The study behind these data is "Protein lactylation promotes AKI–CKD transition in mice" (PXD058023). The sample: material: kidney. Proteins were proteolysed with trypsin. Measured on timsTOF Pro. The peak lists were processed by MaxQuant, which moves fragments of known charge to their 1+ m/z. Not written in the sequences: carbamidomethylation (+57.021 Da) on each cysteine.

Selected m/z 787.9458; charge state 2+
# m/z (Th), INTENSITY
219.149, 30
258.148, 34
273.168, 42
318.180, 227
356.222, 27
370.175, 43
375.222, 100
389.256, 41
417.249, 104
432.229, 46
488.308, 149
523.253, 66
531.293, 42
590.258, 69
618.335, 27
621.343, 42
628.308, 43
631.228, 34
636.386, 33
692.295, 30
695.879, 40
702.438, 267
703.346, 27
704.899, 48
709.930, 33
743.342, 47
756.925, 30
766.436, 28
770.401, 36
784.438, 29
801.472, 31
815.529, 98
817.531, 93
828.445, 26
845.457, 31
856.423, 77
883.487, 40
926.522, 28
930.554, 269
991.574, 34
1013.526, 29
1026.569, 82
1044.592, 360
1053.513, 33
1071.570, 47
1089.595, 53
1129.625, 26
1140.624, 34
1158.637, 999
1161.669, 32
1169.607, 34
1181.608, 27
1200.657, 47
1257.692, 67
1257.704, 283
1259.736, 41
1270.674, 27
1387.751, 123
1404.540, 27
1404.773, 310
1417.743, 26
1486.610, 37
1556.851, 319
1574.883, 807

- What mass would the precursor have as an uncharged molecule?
  Neutral mass: 1573.877 Da; formula: (m/z − 1.00728) × 2.

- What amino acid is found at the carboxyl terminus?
  The residue is lysine (K).

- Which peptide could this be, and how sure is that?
  GLFVNNDLK(hib)LVEK
How sure: fairly high
Close rivals: -

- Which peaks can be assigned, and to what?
  258.148: y2-H2O | 318.180: b3 | 375.222: y3 | 389.256: a4 | 417.249: b4 | 488.308: y4 | 531.293: b5 | 628.308: b6-NH3 | 702.438: y5 | 743.342: b7-NH3 | 815.529: y6 | 856.423: b8-NH3 | 930.554: y7 | 1044.592: y8 | 1140.624: y9-H2O | 1158.637: y9 | 1200.657: b10 | 1257.704: y10 | 1387.751: y11-NH3 | 1404.773: y11 | 1574.883: precursor

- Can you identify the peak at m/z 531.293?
  You are looking at b5 at m/z 531.293, which corresponds to the first 5 residues (GLFVN), charge 1+.

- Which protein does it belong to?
  Alpha-1-antitrypsin 1-1 (Serpina1a, P07758), residues 135 to 147; number of other genes with the same peptide: 4.

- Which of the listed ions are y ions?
  y3, y4, y5, y6, y7, y8, y9, y10 and y11.